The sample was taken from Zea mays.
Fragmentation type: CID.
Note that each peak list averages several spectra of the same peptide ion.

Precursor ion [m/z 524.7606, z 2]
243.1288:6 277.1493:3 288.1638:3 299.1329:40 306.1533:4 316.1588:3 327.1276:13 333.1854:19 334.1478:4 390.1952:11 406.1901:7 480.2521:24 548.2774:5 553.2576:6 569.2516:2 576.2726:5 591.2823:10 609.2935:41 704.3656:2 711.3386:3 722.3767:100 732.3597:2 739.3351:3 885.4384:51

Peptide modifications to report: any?
No modifications to list.

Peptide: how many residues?
The peptide is 7 residues long.

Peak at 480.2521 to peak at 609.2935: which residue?
The gap is 129.0414, which matches glutamate (E), residue mass 129.0426.

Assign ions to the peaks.
m/z 722.3767: y5
m/z 885.4384: y6
m/z 609.2935: y4
m/z 299.1329: a2
m/z 480.2521: y3
m/z 333.1854: y2
m/z 327.1276: b2
m/z 390.1952: int(IEF)
m/z 591.2823: y4-H2O
m/z 406.1901: int(YIE)
m/z 553.2576: int(YIEF)
m/z 243.1288: int(IE)
m/z 576.2726: int(IEFW)
m/z 306.1533: int(FW-CO)
m/z 334.1478: int(FW)
m/z 316.1588: y2-NH3
m/z 277.1493: int(YI)
m/z 569.2516: b4
m/z 704.3656: y5-H2O

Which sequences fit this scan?
YYIEFWK, probability 99%

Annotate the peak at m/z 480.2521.
The peak at m/z 480.2521 is assigned to y3, which represents the last 3 residues (FWK), charge 1+.

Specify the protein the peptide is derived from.
Phosphoenolpyruvate carboxylase 1 (PEP1, P04711), residues 357 to 363.

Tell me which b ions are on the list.
b2 and b4.

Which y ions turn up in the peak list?
y2, y3, y4, y5 and y6.